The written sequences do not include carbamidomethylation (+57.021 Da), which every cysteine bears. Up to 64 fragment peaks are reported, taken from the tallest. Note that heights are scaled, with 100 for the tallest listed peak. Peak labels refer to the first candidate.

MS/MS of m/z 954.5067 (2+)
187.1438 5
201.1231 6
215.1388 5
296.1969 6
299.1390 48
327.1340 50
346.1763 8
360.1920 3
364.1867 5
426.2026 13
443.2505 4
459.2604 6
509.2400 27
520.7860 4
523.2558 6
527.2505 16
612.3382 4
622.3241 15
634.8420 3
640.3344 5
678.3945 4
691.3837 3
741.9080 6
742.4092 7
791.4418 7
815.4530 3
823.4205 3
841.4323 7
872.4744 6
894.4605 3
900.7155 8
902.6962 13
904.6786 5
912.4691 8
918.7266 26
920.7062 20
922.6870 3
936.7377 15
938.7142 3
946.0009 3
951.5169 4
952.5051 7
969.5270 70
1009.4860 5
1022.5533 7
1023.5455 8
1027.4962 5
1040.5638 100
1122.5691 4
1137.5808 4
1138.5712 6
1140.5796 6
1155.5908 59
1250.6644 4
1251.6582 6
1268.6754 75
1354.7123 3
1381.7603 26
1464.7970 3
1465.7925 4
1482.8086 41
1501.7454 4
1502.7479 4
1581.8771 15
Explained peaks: 678.3945 is y5 | 815.4530 is y6 +H | 872.4744 is y7 +G | 969.5270 is y8 +P | 1040.5638 is y9 +A | 520.7860 is y9++ | 1155.5908 is y10 +D | 1268.6754 is y11 +I | 634.8420 is y11++ | 1381.7603 is y12 +I | 691.3837 is y12++ | 1482.8086 is y13 +T | 741.9080 is y13++ | 1581.8771 is y14 +V | 791.4418 is y14++ | 327.1340 is b2 +YY | 426.2026 is b3 +V | 527.2505 is b4 +T | 640.3344 is b5 +I | 1501.7454 is b13 | 951.5169 is y8-H2O | 952.5051 is y8-NH3 | 1022.5533 is y9-H2O | 1023.5455 is y9-NH3 | 1137.5808 is y10-H2O | 1138.5712 is y10-NH3 | 1250.6644 is y11-H2O | 1251.6582 is y11-NH3 | 1464.7970 is y13-H2O | 1465.7925 is y13-NH3 | 509.2400 is b4-H2O | 622.3241 is b5-H2O | 299.1390 is a2 | 612.3382 is a5 | 946.0009 is parent-NH3++ | 187.1438 is internal TI-CO | 201.1231 is internal VT | 215.1388 is internal TI | 346.1763 is internal YVT-H2O | 364.1867 is internal YVT | 443.2505 is internal TIID | 742.4092 is y13++ isotope | 1502.7479 is b13 isotope
Potential peptides:
  YYVTIIDAPGHRDFIK: 0.99
Theoretical neutral mass: 1906.9941 Da
Matched intensity: 82%
Bonds covered: 11 of 15
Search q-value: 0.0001

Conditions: Source species: Homo sapiens. Peptides were generated by digestion with trypsin. Spectra from Orbitrap Fusion Lumos, fragmentation method HCD.